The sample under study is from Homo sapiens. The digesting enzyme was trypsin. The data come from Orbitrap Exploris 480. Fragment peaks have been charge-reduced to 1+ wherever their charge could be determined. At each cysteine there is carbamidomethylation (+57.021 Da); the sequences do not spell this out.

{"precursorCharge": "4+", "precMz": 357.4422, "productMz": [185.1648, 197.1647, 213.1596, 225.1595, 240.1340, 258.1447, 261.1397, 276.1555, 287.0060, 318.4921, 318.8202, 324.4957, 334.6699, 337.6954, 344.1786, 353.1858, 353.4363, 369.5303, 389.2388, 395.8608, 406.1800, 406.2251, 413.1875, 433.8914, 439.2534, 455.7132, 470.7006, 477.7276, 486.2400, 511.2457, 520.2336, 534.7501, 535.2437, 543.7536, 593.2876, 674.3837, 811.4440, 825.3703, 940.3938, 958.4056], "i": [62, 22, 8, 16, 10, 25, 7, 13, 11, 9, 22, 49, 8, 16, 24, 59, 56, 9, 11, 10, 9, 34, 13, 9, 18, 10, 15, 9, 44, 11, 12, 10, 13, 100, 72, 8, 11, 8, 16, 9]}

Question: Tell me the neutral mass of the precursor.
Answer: 1425.740 Da, i.e. (m/z − 1.00728) × 4.

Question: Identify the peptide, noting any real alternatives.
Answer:
1) KLVDCHRELEK 0.99

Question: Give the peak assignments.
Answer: 276.1555 y_2 | 389.2388 y_3 | 674.3837 y_5 | 337.6954 y_5(2+) | 811.4440 y_6 | 406.2251 y_6(2+) | 486.2400 y_7(2+) | 324.4957 y_7(3+) | 543.7536 y_8(2+) | 593.2876 y_9(2+) | 395.8608 y_9(3+) | 258.1447 y_2-H2O | 477.7276 y_7-NH3(2+) | 534.7501 y_8-H2O(2+) | 535.2437 y_8-NH3(2+) | 225.1595 b_2-NH3 | 439.2534 b_4-NH3 | 511.2457 b_8-NH3(2+) | 353.1858 prec-NH3(4+) | 185.1648 int. LV-CO | 213.1596 int. LV | 353.4363 prec-NH3(4+) iso1

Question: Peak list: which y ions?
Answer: y2, y3, y5, y6, y7, y8 and y9.